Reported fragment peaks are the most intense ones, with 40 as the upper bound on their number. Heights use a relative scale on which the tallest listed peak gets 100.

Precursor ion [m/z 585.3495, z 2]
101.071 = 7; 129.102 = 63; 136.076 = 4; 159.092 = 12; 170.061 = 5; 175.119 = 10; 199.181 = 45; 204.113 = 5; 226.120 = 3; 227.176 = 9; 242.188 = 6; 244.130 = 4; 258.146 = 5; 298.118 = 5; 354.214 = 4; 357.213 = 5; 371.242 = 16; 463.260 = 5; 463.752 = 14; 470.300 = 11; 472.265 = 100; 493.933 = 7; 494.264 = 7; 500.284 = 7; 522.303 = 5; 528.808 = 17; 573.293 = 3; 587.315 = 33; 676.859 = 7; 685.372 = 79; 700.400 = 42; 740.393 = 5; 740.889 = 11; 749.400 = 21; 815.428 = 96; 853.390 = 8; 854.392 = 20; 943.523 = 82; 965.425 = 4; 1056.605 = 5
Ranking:
* LIKDLSEPVR	99%
Formula: C52H92N14O16
Precursor error: +2.5 ppm
Backbone bonds with an ion: 8 of 9
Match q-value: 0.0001
Protein: L-aspartate dehydrogenase (nadX, Q6LZ92)
Organism: Methanococcus maripaludis
Annotation: 472.265: y8++, 815.428: y7, 943.523: y8, 199.181: a2, 700.400: y6, 587.315: y5, 528.808: y9++, 371.242: y3, 463.752: y8-NH3++, 470.300: b4, 175.119: y1, 227.176: b2, 500.284: y4, 242.188: IK internal, 357.213: IKD internal, 1056.605: y9, 463.260: y8-H2O++, 244.130: KD internal, 354.214: y3-NH3

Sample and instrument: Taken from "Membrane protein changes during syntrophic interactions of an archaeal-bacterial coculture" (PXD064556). The study's record names Nitratidesulfovibrio vulgaris str. Hildenborough and Methanococcus maripaludis S2. Sample conditions: treatment: monoculture; material: whole cells; medium: CCMA medium, anaerobic, 37 °C; time: stationary phase. Digestion of the proteins employed trypsin. How were the spectra acquired? On Orbitrap Exploris 480, using HCD.